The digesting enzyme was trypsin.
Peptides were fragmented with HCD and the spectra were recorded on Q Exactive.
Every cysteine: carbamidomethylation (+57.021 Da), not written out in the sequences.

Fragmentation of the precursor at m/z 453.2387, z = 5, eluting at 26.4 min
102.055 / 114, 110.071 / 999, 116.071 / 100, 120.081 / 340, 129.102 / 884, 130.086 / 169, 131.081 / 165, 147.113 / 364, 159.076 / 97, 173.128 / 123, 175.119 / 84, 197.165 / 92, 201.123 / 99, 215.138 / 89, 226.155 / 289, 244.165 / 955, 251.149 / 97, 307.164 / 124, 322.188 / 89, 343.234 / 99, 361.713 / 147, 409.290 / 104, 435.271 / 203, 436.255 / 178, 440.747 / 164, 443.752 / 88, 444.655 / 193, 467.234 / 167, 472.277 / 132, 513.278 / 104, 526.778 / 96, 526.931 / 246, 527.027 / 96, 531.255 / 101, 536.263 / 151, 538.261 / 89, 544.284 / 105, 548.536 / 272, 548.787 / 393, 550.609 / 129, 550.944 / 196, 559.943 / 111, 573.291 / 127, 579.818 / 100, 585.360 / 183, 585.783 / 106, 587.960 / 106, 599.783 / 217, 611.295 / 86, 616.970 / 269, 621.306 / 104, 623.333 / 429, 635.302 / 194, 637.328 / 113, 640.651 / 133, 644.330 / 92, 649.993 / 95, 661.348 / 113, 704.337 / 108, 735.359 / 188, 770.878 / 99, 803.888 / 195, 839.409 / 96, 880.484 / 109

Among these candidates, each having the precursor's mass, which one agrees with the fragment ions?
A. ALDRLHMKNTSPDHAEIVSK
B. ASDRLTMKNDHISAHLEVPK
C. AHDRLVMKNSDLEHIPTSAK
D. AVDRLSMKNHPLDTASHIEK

Choice B, ASDRLTMKNDHISAHLEVPK. Matched b and y ions stand at 1 for A, 17 for B, 1 for C and 4 for D.

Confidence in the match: very high
Peak assignments: E immonium 102.055 | H immonium 110.071 | y1-H2O 129.102 | y1-NH3 130.086 | a2 131.081 | y1 147.113 | b2 159.076 | IS-CO internal 173.128 | IS internal 201.123 | LT internal 215.138 | y2-H2O 226.155 | y2 244.165 | HI internal 251.149 | AHL internal 322.188 | y3 343.234 | y6++ 361.713 | y8++ 440.747 | y4 472.277 | b15+++ 559.943 | y5 585.360 | y11++ 623.333 | b11++ 635.302 | b17+++ 640.651 | b6 644.330 | b13++ 735.359 | b14++ 770.878 | b15++ 839.409 | y8 880.484